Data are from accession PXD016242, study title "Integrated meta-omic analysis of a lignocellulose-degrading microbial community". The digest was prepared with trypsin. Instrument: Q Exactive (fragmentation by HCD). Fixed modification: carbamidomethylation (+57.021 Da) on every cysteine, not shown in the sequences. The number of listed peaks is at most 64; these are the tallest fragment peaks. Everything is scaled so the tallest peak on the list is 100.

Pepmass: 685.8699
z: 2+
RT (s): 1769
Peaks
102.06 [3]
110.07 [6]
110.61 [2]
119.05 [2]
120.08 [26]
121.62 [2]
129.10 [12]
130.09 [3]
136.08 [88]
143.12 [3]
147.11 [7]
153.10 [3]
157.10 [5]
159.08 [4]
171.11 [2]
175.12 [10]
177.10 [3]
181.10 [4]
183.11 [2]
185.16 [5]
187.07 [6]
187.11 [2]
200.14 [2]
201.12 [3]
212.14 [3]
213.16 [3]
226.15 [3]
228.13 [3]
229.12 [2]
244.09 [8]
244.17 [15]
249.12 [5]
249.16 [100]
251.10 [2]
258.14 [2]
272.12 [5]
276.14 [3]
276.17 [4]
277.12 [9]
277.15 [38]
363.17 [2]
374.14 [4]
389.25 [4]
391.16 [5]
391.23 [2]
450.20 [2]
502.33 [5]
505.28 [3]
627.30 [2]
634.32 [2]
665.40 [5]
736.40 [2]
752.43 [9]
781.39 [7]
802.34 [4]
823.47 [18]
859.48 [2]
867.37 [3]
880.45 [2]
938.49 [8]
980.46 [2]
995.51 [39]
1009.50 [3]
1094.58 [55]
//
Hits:
- YIVGDASYLLTR, probability 99%
Modifications: none | Molecular formula: C63H99N15O19 | Calculated mass: 1369.7242 Da | Error: +0.8 ppm | Share of listed intensity explained: 72% | Source protein: Diaminopimelate decarboxylase (lysA, O27390) | Position in protein: 285-296 | Species: Methanothermobacter thermautotrophicus | Residues the ladder does not order: Y1-I2
Peak annotations:
  175.12 y1
  276.17 y2
  389.25 y3
  502.33 y4
  665.40 y5
  752.43 y6
  823.47 y7
  938.49 y8
  995.51 y9
  1094.58 y10
  277.15 b2
  249.16 a2
  129.10 VG-CO internal
  157.10 VG internal
  159.08 AS internal
  185.16 IV-CO internal
  187.07 DA internal
  213.16 IV internal
  244.09 GDA internal
  251.10 SY internal
  272.12 VGD internal
  136.08 imm. Y